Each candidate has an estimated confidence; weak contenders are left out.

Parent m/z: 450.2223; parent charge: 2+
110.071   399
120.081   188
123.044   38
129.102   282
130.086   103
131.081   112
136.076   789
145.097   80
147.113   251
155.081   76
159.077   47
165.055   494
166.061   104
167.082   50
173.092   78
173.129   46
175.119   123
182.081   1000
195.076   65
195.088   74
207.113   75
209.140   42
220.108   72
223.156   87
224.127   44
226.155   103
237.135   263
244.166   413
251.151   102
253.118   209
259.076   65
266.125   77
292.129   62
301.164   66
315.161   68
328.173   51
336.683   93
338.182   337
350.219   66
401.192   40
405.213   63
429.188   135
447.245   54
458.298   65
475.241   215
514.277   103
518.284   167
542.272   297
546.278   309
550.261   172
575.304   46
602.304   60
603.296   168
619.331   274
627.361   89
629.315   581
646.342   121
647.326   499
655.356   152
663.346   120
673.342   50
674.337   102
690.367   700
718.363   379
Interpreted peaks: 182.081: y1, 253.118: y2, 328.173: b3, 475.241: b4, 546.278: b5, 647.326: b6, 718.363: b7, 629.315: b6-H2O, 315.161: b6-H2O^2, 447.245: a4, 518.284: a5, 619.331: a6, 690.367: a7, 120.081: imm F, 136.076: imm Y
Call: RNGFATAY
Confidence: firm, 98%
Chemical formula: C40H58N12O12
Error: +0.4 ppm
Intensity explained: 47%
Bonds covered: 5 of 7
Species: Dehalobacter restrictus
Precursor neutral mass: 898.430 Da
Peptide ends: one end was not made by the enzyme

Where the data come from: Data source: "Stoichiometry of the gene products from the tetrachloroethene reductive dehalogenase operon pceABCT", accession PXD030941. Derived from Dehalobacter restrictus. The digestion used trypsin. Instrument: Orbitrap Exploris 480; fragmentation: HCD.